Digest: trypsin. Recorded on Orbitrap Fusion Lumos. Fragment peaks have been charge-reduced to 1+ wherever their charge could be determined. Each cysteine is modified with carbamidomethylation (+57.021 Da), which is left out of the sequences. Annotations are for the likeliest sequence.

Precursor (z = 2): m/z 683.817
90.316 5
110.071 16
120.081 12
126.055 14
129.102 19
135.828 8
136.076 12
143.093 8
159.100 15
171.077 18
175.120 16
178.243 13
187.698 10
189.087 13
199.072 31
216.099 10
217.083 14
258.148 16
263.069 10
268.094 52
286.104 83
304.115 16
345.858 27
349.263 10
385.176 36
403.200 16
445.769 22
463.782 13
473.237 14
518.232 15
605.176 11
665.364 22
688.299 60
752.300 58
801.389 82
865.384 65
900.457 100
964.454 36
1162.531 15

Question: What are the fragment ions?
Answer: y1 at 175.120 | y4 at 518.232 | y6 at 752.300 | y7 at 865.384 | y8 at 964.454 | b2 at 217.083 | b3 at 304.115 | y6-64 at 688.299 | y7-64 at 801.389 | y8-64 at 900.457 | b2-18 at 199.072 | b3-18 at 286.104 | b4-18 at 385.176 | a2 at 189.087

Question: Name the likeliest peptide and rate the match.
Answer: DTSVVLSM(+15.99)DNNR, secure, 99%

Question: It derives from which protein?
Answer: Keratin, type II cytoskeletal 75 (KRT75, O95678), residues 301 to 312 (not unique: other genes encoding it, 8).

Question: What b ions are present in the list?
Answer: b2 and b3.

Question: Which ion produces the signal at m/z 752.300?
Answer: m/z 752.300 is identified as y6, representing the last 6 residues (SMDNNR), charge 1+.